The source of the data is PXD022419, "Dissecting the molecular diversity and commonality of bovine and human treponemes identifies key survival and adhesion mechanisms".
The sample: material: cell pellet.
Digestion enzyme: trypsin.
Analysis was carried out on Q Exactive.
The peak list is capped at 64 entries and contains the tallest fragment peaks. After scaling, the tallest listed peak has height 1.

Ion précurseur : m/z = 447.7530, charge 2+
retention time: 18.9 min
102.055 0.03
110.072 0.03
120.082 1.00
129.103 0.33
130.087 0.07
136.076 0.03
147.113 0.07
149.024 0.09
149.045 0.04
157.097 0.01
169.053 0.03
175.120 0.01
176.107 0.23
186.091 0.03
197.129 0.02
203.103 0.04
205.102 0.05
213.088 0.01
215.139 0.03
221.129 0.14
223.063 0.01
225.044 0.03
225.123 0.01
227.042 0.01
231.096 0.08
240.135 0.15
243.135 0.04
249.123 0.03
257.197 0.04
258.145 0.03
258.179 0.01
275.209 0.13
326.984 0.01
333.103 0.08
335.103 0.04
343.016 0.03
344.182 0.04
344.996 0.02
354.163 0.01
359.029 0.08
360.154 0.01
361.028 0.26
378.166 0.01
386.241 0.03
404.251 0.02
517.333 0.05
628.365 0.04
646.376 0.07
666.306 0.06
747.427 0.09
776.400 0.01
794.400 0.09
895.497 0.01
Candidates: {"FTELEKK": "98%"}
PTMs: none | Calculated mass: 893.4858 Da | Measured neutral mass: 893.491 Da | Residues the ladder does not order: none
What each peak is:
102.06	imm(E)
120.08	imm(F)
129.10	y_1-H2O
130.09	y_1-NH3
147.11	y_1
203.10	internal TE-CO
213.09	internal TE-H2O
215.14	internal EL-CO
221.13	a_2
225.12	internal EL-H2O
231.10	internal TE
240.14	internal EK-H2O
243.14	internal EL
249.12	b_2
257.20	y_2-H2O
258.15	internal EK
258.18	y_2-NH3
275.21	y_2
344.18	internal TEL
360.15	b_3-H2O
378.17	b_3
386.24	y_3-H2O
404.25	y_3
517.33	y_4
628.37	y_5-H2O
646.38	y_5
747.43	y_6